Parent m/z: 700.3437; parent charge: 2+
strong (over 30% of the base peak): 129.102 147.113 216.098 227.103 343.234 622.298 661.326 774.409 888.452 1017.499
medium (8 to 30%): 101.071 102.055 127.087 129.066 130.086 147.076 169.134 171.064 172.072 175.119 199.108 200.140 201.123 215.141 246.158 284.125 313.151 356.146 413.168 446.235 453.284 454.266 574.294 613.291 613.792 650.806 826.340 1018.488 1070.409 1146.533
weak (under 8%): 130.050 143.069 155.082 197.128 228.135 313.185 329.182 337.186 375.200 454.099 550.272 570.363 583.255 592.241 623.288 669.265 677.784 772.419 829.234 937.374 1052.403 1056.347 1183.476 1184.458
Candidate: VGPEENLSQAEAR
Est. probability: 99%
PTMs: none
Molecular formula: C57H94N18O23
Theoretical neutral mass: 1398.6739 Da
Precursor mass error: -0.8 ppm
Bonds covered: 12 of 12
Source protein: Procollagen-lysine,2-oxoglutarate 5-dioxygenase 2 (PLOD2, O00469)
Protein positions: 360-372
Organism: Homo sapiens
Neutral mass: 1398.673 Da
Ion assignments:
* 175.119 = y1 +R
* 246.158 = y2 +A
* 375.200 = y3 +E
* 446.235 = y4 +A
* 574.294 = y5 +Q
* 661.326 = y6 +S
* 774.409 = y7 +L
* 888.452 = y8 +N
* 1017.499 = y9 +E
* 1146.533 = y10 +E
* 622.298 = y11++ +P
* 650.806 = y12++ +G
* 613.291 = y11-H2O++
* 613.792 = y11-NH3++
* 129.102 = a2
* 127.087 = int GP-CO
* 155.082 = int GP
* 199.108 = int PE-CO
* 200.140 = int NL-CO
* 201.123 = int LS
* 216.098 = int SQ
* 227.103 = int PE
* 228.135 = int NL
* 284.125 = int GPE
* 329.182 = int LSQ
* 356.146 = int PEE
* 413.168 = int GPEE
* 101.071 = Q immonium
* 102.055 = E immonium

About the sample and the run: Species sampled: Homo sapiens. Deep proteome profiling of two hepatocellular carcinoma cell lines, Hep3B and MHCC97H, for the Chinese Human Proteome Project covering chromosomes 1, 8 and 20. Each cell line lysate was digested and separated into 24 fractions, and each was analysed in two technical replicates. Sample conditions: run type: fraction series; strain: Hep3B; material: cells; health: hepatocellular carcinoma; method: Q Exactive, data-dependent LC-MS/MS; fraction: fraction 16. How were the ions fragmented? By HCD.